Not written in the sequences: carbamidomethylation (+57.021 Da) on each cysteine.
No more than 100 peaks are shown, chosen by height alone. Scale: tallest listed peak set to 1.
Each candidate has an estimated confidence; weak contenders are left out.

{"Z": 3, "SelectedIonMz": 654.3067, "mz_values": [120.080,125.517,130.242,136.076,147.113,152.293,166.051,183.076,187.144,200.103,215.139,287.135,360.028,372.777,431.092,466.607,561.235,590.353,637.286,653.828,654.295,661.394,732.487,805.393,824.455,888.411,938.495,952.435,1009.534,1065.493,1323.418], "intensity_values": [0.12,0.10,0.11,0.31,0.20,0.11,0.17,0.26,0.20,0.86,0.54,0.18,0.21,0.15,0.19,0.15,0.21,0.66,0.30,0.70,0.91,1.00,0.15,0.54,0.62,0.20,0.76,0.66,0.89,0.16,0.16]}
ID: AQSFNM[Oxidation]EQANYATQTLK [99%]
PTMs: oxidation on M6; Mass error: -0.7 ppm; Share of listed intensity explained: 56%; Backbone bonds with an ion: 8 of 16; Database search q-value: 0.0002; Measured neutral mass: 1959.898 Da; Order not fixed by the main ion series: A1-Q2, F4-Q8, T13-L16
Peak annotations:
m/z 120.08: Imm-F
m/z 136.08: Imm-Y
m/z 147.11: y1
m/z 183.08: b2-NH3
m/z 187.14: int(TL-CO)
m/z 200.10: b2
m/z 215.14: int(TL)
m/z 287.14: b3
m/z 590.35: y5
m/z 661.39: y6
m/z 824.46: y7
m/z 938.50: y8
m/z 1009.53: y9

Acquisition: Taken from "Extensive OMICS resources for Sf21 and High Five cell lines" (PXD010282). Species listed for the study: Spodoptera frugiperda and Trichoplusia ni. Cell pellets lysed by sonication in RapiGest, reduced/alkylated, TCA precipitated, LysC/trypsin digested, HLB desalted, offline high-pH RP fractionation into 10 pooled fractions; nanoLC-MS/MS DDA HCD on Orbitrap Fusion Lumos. The sample: strain: High Five; material: cells; extract: tryptic peptides, high pH reversed-phase prefractionated; method: MaxQuant Andromeda peak list, HCD FTMS. Protease used: trypsin. Charge deconvolution was applied to those fragments whose charge was readable.